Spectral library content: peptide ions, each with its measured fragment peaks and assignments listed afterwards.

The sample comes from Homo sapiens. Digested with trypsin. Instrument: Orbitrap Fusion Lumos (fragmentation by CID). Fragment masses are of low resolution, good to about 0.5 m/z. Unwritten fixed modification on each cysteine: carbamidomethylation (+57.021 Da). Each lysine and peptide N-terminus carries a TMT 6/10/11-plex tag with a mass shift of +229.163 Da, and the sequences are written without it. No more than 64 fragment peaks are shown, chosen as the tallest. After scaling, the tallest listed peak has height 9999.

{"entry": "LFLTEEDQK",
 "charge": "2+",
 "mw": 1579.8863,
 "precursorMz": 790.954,
 "ions": [[230.2, 983], [315.4, 845, "a1"], [343.3, 1698, "b1"], [344.3, 549], [376.3, 1135, "y1"], [486.4, 710, "y2-H2O"], [487.4, 1675, "y2-NH3"], [490.4, 2293, "b2"], [491.4, 952, "b2 M+1"], [504.4, 6327, "y2"], [505.4, 2878, "y2 M+1"], [513.5, 796], [589.5, 624], [603.5, 2008, "b3"], [604.5, 1117], [619.4, 1208, "y3"], [620.4, 544, "y3 M+1"], [633.4, 826], [669.0, 1428], [701.5, 570], [704.4, 1406, "b4"], [705.6, 685, "b4 M+1"], [712.6, 618], [714.2, 632], [727.5, 1899], [747.5, 592], [748.5, 1428, "y4"], [749.6, 1036], [755.4, 2127], [758.6, 638], [759.5, 9999], [760.2, 850], [761.2, 885], [763.4, 749], [764.3, 875], [767.4, 503], [769.4, 1459], [770.2, 2016], [773.5, 1183], [774.6, 933], [782.6, 3755], [833.7, 754, "b5"], [834.6, 1087], [877.6, 738, "y5"], [878.6, 1086], [962.6, 785, "b6"], [963.7, 1186], [978.6, 1609, "y6"], [979.6, 2805], [1077.6, 3645, "b7"], [1078.7, 9340], [1091.6, 1165, "y7"], [1092.7, 1835], [1149.7, 656], [1206.7, 1031], [1224.7, 519], [1238.8, 1191, "y8"], [1239.8, 3803], [1352.9, 1098], [1423.9, 2514], [1424.9, 2468], [1425.8, 844], [1426.9, 1457], [1427.8, 1835]]}
Est. probability: 99%

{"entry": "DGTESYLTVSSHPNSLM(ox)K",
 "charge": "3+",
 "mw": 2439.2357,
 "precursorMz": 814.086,
 "ions": [[376.3, 116], [459.4, 213], [467.8, 257, "y6^2"], [523.4, 129], [527.4, 115], [536.4, 105], [539.9, 306], [548.8, 225], [589.4, 360, "b9-H2O^2"], [623.6, 177], [632.6, 210, "b4"], [659.5, 122], [723.5, 217], [731.0, 131], [740.0, 534], [745.0, 900, "b12-H2O^2"], [753.9, 488, "b12^2"], [773.6, 121], [778.0, 148], [780.9, 167], [782.0, 233], [787.0, 908], [792.9, 9999], [802.3, 165], [837.6, 103], [859.5, 161], [870.6, 1263], [882.5, 250, "b6"], [905.0, 132], [934.6, 2043, "y6"], [935.6, 141, "y6 M+1"], [950.6, 128], [995.6, 276, "b7"], [1033.2, 147], [1048.6, 141], [1071.7, 104], [1078.6, 233, "b8-H2O"], [1096.7, 286, "b8"], [1109.8, 132], [1141.9, 271], [1142.8, 176], [1143.6, 108], [1177.7, 165], [1195.8, 259, "b9"], [1245.7, 151, "y9"], [1282.7, 297, "b10"], [1333.7, 120], [1351.7, 526, "b11-H2O"], [1369.8, 357, "b11"], [1506.8, 195]]}
Est. probability: 99%

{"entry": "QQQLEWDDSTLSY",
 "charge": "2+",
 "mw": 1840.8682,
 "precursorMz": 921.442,
 "ions": [[322.2, 255], [359.4, 221], [382.3, 190, "y3"], [417.2, 243], [430.3, 198], [451.3, 244], [490.4, 229], [501.3, 588], [521.9, 375], [614.4, 1094, "b3"], [636.9, 1008], [680.3, 464], [699.6, 223, "a4"], [712.9, 2270], [713.8, 252], [721.9, 2250], [727.6, 2430, "b4"], [731.0, 335], [759.6, 1394], [769.4, 375], [778.5, 9999], [787.4, 1081], [800.5, 386, "y7"], [806.7, 311], [813.0, 394], [822.0, 1044], [831.0, 4292], [840.7, 1290], [845.8, 222], [846.6, 1556], [855.6, 180], [856.6, 1730, "b5"], [857.5, 207, "b5 M+1"], [889.5, 1006], [894.5, 327], [896.1, 185], [897.6, 851], [899.7, 247], [900.7, 320], [903.5, 4011], [904.5, 254], [905.3, 184], [912.6, 450, "precursor-H2O^2"], [945.7, 414], [950.2, 173], [968.7, 385, "y8-H2O"], [983.8, 181], [986.5, 823, "y8"], [996.8, 1242], [1002.7, 1915], [1042.7, 1267, "b6"], [1083.8, 665], [1115.7, 1968, "y9"], [1116.6, 219, "y9 M+1"], [1157.6, 464, "b7"], [1228.8, 950, "y10"], [1272.7, 417, "b8"], [1341.9, 453, "b9-H2O"], [1359.7, 515, "b9"], [1442.8, 410, "b10-H2O"], [1460.8, 597, "b10"], [1484.1, 261], [1573.9, 202, "b11"], [1668.1, 186]]}
Est. probability: 99%

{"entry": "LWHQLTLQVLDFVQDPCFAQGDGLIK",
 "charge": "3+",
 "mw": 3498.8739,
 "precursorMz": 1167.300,
 "ions": [[376.4, 3838, "y1"], [490.4, 925], [529.4, 955, "b2"], [626.0, 1435], [659.6, 2350, "y4"], [673.7, 1117], [675.2, 5122, "b9^2"], [717.7, 2202], [731.5, 2966, "b10^2"], [765.6, 1169], [774.6, 1077, "y5"], [775.8, 1572], [789.3, 2639, "b11^2"], [812.4, 994], [831.6, 3554, "y6"], [832.6, 934, "y6 M+1"], [835.9, 1492], [841.7, 866], [849.2, 1448], [862.9, 3032, "b12^2"], [888.6, 933], [902.4, 925], [916.6, 1437], [920.2, 884], [944.9, 985], [959.6, 1716, "y7"], [976.3, 1714, "b14^2"], [977.1, 1621], [1013.7, 942, "y8-NH3"], [1033.6, 4572, "b15^2"], [1034.3, 9281], [1059.6, 1282], [1108.1, 2263], [1121.7, 1535, "b7"], [1130.6, 1179], [1142.9, 921], [1149.7, 1467], [1213.6, 1036], [1263.4, 1348], [1271.7, 2795], [1278.0, 884], [1308.6, 1176], [1314.6, 1056], [1335.5, 2085, "b20^2"], [1421.6, 1465, "b22^2"], [1434.8, 9999, "y11"], [1435.8, 8085, "y11 M+1"], [1436.6, 1317], [1461.9, 1633, "b10"], [1463.0, 1111, "b10 M+1"], [1476.8, 940], [1484.5, 1153], [1507.0, 5302], [1549.9, 4531, "y12"], [1550.9, 2400, "y12 M+1"], [1551.9, 1644], [1554.7, 1217], [1562.7, 867], [1563.7, 3398], [1662.0, 1289], [1677.9, 1745, "y13"], [1678.9, 1310, "y13 M+1"], [1825.1, 917], [1926.4, 898]]}
Est. probability: 99%